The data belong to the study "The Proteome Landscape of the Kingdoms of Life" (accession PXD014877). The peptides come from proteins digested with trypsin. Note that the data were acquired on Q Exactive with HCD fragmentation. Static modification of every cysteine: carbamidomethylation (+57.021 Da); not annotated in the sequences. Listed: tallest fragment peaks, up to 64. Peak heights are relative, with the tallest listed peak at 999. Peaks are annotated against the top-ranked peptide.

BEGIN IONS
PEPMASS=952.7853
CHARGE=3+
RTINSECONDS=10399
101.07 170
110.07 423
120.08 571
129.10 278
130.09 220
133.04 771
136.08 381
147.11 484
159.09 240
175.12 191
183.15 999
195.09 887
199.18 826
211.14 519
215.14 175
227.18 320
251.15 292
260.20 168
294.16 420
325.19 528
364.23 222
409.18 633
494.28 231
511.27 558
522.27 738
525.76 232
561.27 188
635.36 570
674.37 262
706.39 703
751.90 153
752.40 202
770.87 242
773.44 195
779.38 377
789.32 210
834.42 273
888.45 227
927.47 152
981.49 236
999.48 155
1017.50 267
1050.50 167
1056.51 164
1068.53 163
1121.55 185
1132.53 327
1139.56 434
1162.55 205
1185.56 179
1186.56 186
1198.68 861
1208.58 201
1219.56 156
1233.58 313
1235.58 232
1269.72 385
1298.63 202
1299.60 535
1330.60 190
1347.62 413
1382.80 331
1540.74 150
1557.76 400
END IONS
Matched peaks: 147.11 y1; 260.20 y2; 674.37 y5; 773.44 y6; 888.45 y7; 1017.50 y8; 1132.53 y9; 1233.58 y10; 1347.62 y11; 1557.76 y13; 779.38 y13^2+; 251.15 b2; 364.23 b3; 511.27 b4; 834.42 b7; 981.49 b8; 1068.53 b9; 1139.56 b10; 1299.60 b11; 129.10 y1-H2O; 130.09 y1-NH3; 999.48 y8-H2O; 1330.60 y11-NH3; 1540.74 y13-NH3; 770.87 y13-NH3^2+; 1050.50 b9-H2O; 525.76 b9-H2O^2+; 1121.55 b10-H2O; 561.27 b10-H2O^2+; 1235.58 b11-CH4SO; 183.15 internal-PL-CO; 211.14 internal-PL; 325.19 internal-PLN; 110.07 imm. H; 120.08 imm. F; 133.04 imm. C(cam); 159.09 imm. W
Candidate: IHIM(ox)PPEFSACPLNTDEDVNNWLK [99%]
PTMs: oxidation on M4; Calculated mass: 2855.3259 Da; Mass error: +2.9 ppm; Bonds covered: 17 of 23; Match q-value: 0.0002; Protein: C11orf54 homolog (C11orf54, A0A8V0Y7M7); Location: 217-240; Protein's organism: Gallus gallus
Probably mixed in: GHVDILAPTVQELAALEK/2 at m/z 952.52, with 195.09 b2; 294.16 b3; 409.18 b4; 522.27 b5; 635.36 b6; 706.39 b7; 1198.68 y11; 1382.80 y13